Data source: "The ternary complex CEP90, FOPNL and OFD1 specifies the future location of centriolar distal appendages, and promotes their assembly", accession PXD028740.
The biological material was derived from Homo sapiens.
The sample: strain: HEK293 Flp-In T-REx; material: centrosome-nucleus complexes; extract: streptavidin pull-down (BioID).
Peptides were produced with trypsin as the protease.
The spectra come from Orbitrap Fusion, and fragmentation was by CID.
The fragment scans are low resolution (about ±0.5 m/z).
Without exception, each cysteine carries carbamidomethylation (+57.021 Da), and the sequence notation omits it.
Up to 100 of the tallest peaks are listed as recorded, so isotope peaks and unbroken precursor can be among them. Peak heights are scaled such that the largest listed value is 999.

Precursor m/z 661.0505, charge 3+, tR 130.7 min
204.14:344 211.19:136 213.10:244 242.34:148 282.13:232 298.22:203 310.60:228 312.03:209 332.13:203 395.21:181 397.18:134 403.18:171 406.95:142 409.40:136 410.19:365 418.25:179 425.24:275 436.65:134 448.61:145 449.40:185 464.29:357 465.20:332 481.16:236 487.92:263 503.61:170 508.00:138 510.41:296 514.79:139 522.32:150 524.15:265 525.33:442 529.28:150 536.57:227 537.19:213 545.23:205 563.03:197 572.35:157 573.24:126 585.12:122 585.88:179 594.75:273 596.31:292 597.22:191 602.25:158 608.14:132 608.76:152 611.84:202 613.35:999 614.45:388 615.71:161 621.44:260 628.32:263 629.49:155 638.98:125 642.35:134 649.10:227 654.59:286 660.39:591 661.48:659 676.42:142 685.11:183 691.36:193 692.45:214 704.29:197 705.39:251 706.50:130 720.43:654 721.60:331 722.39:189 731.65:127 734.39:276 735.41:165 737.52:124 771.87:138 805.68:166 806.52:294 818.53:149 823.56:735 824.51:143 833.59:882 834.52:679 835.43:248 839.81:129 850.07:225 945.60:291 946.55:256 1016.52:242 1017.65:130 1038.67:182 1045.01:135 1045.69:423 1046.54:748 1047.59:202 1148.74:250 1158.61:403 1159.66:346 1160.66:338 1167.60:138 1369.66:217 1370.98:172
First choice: VPDVLPVLPDLPLPAIQAN 99%
Modifications: none
Elemental formula: C93H153N21O26
Calculated monoisotopic mass: 1980.1296 Da
Error: +0.1 ppm
Protein: Elongin-A (ELOA, Q14241)
Residues: 476-494
Taxon: Homo sapiens
Measured neutral mass: 1980.130 Da
Termini: one end was not made by the enzyme
Order not fixed by the main ion series: V1-P6, P9-D10, P14-I16, A18-N19
Assignments: {"204.14": "y(2)", "332.13": "y(3)", "596.31": "y(6)-NH3", "613.35": "y(6)", "614.45": "y(6) M+1", "621.44": "b(6)", "628.32": "b(12)²⁺", "685.11": "b(13)²⁺", "692.45": "a(7)", "720.43": "b(7)", "721.60": "b(7) M+1", "806.52": "y(8)-NH3", "823.56": "y(8)", "824.51": "y(8) M+1", "833.59": "b(8)", "1045.69": "b(10)", "1148.74": "y(11)", "1158.61": "b(11)", "1159.66": "b(11) M+1"}